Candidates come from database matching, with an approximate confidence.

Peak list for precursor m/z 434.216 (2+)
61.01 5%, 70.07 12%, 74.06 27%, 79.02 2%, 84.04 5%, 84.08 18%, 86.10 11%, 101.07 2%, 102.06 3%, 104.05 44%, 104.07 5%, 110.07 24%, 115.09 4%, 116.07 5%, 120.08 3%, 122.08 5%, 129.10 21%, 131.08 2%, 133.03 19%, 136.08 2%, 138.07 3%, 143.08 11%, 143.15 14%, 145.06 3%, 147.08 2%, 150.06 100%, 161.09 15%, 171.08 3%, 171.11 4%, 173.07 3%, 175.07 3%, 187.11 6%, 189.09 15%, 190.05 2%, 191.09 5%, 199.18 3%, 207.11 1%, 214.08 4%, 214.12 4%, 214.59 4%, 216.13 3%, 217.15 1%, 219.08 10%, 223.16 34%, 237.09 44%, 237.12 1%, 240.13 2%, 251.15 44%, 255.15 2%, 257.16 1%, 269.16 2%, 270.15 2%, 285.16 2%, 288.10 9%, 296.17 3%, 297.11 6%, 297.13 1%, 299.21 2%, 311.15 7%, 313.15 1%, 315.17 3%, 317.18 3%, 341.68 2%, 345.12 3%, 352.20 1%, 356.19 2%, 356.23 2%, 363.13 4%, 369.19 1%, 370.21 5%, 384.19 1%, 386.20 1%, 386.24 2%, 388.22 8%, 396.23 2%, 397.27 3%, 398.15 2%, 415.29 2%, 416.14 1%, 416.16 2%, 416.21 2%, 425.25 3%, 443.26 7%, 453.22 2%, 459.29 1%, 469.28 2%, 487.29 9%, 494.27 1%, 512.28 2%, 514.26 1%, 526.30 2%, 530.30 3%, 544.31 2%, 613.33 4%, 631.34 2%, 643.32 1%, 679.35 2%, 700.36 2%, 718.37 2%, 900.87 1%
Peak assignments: 74.06 [a1+]; 84.08 [immonium K-NH3]; 104.05 [immonium M]; 145.06 [internal GS]; 147.08 [internal SS-CO]; 150.06 [y1+]; 161.09 [a2+]; 171.08 [b2-H2O+]; 171.11 [internal AV]; 175.07 [internal SS]; 189.09 [b2+]; 216.13 [internal SK]; 219.08 [y2-H2O+]; 237.09 [y2+]; 299.21 [internal KAV]; 315.17 [internal AVGS]; 317.18 [b3+]; 356.23 [internal KAVG]; 363.13 [y4-H2O+]; 370.21 [b4-H2O+]; 386.24 [internal SKAV]; 388.22 [b4+]; 459.29 [a5+]; 469.28 [b5-H2O+]; 487.29 [b5+]; 526.30 [b6-H2O+]; 544.31 [b6+]; 613.33 [b7-H2O+]; 631.34 [b7+]; 679.35 [y7+]; 700.36 [b8-H2O+]; 718.37 [b8+]
Candidate: TSKAVGSSM 99%
PTMs: none
Elemental formula: C34H62N10O14S
Calculated monoisotopic mass: 866.4168 Da
Cleavages seen: 7 of 8
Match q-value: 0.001
Source protein: Talin-2 (TLN2, Q9Y4G6)
Location: 1096-1104
Species: Homo sapiens
Order not fixed by the main ion series: T1-S2

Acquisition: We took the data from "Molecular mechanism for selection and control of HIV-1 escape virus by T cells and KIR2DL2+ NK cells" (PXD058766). The study covers Homo sapiens and Human immunodeficiency virus 1. The sample: strain: CD4.221-C*12:02; material: B lymphoblastoid cells; treatment: HIV-1 NL4-3 PolV472A infection; genotype: virus Pol V472A mutant; time: 3 days post infection; extract: HLA class I peptides (W6/32 immunoprecipitation); fraction: odd fraction pool. Undigested sample; no protease applied. The experiment used Q Exactive HF as its mass spectrometer.